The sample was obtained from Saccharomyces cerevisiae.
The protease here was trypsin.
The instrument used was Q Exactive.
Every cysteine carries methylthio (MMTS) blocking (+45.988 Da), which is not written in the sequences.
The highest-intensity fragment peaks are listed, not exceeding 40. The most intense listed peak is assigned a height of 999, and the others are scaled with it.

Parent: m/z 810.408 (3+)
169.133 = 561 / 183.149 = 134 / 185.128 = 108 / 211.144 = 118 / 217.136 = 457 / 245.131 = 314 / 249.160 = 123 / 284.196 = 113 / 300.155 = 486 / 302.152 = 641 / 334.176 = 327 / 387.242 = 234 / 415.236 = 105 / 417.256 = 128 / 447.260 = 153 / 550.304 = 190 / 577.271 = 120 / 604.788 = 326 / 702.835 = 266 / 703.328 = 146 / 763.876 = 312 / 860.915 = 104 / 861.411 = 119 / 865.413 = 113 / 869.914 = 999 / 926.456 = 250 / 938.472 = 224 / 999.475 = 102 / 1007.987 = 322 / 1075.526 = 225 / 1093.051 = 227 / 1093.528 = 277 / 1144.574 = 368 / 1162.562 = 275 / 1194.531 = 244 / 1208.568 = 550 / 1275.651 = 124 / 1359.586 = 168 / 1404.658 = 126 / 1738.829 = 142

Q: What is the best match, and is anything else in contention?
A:
  LMGLYLPDGGHLSHGYATENRK (0.99)

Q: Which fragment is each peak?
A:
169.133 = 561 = n/a / 183.149 = 134 = internal-LP-CO / 185.128 = 108 = n/a / 211.144 = 118 = internal-LP / 217.136 = 457 = a2 / 245.131 = 314 = b2 / 249.160 = 123 = n/a / 284.196 = 113 = n/a / 300.155 = 486 = n/a / 302.152 = 641 = b3 / 334.176 = 327 = internal-GLY / 387.242 = 234 = a4 / 415.236 = 105 = b4 / 417.256 = 128 = y3 / 447.260 = 153 = internal-GLYL / 550.304 = 190 = n/a / 577.271 = 120 = internal-PDGGHL / 604.788 = 326 = n/a / 702.835 = 266 = n/a / 703.328 = 146 = n/a / 763.876 = 312 = y14^2 / 860.915 = 104 = y16-H2O^2 / 861.411 = 119 = y16-H2O^2+i / 865.413 = 113 = n/a / 869.914 = 999 = y16^2 / 926.456 = 250 = y17^2 / 938.472 = 224 = y8 / 999.475 = 102 = y18-NH3^2 / 1007.987 = 322 = y18^2 / 1075.526 = 225 = y9 / 1093.051 = 227 = y20^2 / 1093.528 = 277 = n/a / 1144.574 = 368 = n/a / 1162.562 = 275 = y10 / 1194.531 = 244 = n/a / 1208.568 = 550 = n/a / 1275.651 = 124 = y11 / 1359.586 = 168 = n/a / 1404.658 = 126 = n/a / 1738.829 = 142 = y16